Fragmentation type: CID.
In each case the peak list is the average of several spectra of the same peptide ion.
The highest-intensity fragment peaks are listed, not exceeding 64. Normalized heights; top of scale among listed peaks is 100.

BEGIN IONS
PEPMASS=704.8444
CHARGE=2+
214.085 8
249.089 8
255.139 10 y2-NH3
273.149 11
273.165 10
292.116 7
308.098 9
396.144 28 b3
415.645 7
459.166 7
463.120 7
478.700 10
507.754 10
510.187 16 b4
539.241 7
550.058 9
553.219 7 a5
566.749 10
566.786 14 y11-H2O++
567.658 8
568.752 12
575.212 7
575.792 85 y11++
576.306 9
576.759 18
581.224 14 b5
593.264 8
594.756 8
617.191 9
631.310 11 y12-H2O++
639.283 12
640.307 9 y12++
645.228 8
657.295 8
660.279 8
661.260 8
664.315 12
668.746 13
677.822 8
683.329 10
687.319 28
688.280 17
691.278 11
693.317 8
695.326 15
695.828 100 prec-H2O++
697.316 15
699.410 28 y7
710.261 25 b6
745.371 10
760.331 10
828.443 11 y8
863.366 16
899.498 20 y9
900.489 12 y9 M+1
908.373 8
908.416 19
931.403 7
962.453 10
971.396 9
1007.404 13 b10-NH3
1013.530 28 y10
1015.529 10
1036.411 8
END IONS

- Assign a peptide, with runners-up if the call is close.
  EEHNAEGTGVLPR
Confidence in the match: confident, 99%

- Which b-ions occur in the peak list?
  b3, b4, b5 and b6.

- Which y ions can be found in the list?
  y7, y8, y9, y10, y11 and y12.

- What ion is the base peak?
  m/z 695.828 is assigned as prec-H2O++, that is, the whole peptide after loss of water.

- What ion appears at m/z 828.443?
  Peak at m/z 828.443, assigned y8: the last 8 residues (EGTGVLPR), charge 1+.